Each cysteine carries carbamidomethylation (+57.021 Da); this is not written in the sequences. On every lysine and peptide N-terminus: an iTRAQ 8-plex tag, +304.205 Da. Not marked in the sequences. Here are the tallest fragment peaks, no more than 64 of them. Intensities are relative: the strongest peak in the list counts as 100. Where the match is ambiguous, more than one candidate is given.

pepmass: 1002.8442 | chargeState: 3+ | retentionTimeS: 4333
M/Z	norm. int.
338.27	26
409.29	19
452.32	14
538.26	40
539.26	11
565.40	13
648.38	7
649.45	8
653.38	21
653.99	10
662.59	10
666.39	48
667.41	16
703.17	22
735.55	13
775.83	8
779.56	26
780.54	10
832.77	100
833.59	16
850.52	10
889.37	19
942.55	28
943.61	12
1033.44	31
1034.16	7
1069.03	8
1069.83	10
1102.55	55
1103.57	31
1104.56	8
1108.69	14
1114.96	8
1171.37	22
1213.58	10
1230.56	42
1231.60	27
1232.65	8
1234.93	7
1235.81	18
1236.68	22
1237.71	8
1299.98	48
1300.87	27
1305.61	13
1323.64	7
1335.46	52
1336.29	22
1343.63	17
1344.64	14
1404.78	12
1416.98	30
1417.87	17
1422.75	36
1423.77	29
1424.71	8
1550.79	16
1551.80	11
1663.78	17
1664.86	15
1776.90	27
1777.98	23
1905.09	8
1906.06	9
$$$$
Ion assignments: y2 +YR = 338.27, y3 +A = 409.29, y4 +E = 538.26, y5 +Q = 666.39, y6 +L = 779.56, y7 +Y = 942.55, y8 +C = 1102.55, y9 +Q = 1230.56, y10 +L = 1343.63, b1 +F = 452.32, b2 +L = 565.40, b4 +GL = 735.55, b5 +D = 850.52, b7 +EE = 1108.69, b8 +Q = 1236.68, b9 +S = 1323.64, b9++ = 662.59, b10 +V = 1422.75, b11 +Q = 1550.79, b11++ = 775.83, b12 +L = 1663.78, b12++ = 832.77, b13 +L = 1776.90, b13++ = 889.37, b14 +Q = 1905.09, b15++ +C = 1033.44, b16++ +Y = 1114.96, b17++ +L = 1171.37, b19++ +QE = 1299.98, b20++ +A = 1335.46, b21++ +Y = 1416.98, y5-H2O = 648.38, y5-NH3 = 649.45, y9-NH3 = 1213.58, b9-H2O = 1305.61, b10-H2O = 1404.78, y4 13C = 539.26, y5 13C = 667.41, y6 13C = 780.54, y7 13C = 943.61, y8 13C = 1103.57, y9 13C = 1231.60, b8 13C = 1237.71, y10 13C = 1344.64, b10 13C = 1423.77, b11 13C = 1551.80, b12 13C = 1664.86, b13 13C = 1777.98, b14 13C = 1906.06
Match: FLGLDEEQSVQLLQCYLQEAYR (99%)
Molecular formula: C127[13C]7H208N33[15N]O42S
Precursor mass error: -0.1 ppm
Intensity explained: 84%
Backbone bonds with an ion: 19 of 21

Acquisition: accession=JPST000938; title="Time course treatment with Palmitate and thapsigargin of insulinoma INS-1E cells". Sample source (organism): Rattus rattus. Enzyme used for proteolysis: trypsin. Data were collected with CID fragmentation on LTQ Orbitrap Velos. The fragment scans are low resolution (about ±0.5 m/z).